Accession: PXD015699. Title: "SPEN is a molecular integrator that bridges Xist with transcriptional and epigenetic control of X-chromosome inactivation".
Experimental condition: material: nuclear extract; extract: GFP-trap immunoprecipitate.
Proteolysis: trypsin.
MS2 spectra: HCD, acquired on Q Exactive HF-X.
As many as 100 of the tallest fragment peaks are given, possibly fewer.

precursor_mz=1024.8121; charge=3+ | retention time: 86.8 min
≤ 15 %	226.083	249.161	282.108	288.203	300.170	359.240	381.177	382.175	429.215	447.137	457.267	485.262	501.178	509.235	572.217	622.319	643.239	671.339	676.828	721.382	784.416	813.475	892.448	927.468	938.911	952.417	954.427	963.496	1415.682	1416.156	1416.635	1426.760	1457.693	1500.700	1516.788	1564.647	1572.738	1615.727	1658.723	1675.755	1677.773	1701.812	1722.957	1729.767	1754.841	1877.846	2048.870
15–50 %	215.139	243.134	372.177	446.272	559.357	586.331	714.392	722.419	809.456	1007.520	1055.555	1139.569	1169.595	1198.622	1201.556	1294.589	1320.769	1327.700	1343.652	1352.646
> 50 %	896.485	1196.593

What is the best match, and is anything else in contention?
  LEELWLDRNPMCDNFGDQSSYISAIR (prob. 99%)

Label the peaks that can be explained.
215.14 a2, 243.13 b2, 288.20 y2, 300.17 internal LW, 359.24 y3, 372.18 b3, 429.22 internal ELW, 446.27 y4, 447.14 internal PMCD, 457.27 a4, 485.26 b4, 559.36 y5, 671.34 b5, 722.42 y6, 784.42 b6, 809.46 y7, 896.49 y8, 938.91 b15(2+), 952.42 y17(2+), 1007.52 y9-NH3, 1055.56 b8, 1139.57 y10, 1169.60 b9, 1196.59 y11, 1201.56 y21(2+), 1294.59 y22(2+), 1343.65 y12, 1457.69 y13, 1500.70 b12, 1572.74 y14, 1615.73 b13, 1658.72 y15-NH3, 1675.76 y15, 1729.77 b14, 2048.87 b17

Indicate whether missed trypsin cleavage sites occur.
Number missed: 1, directly after R8.

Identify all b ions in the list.
b2, b3, b4, b5, b6, b8, b9, b12, b13, b14, b15 and b17.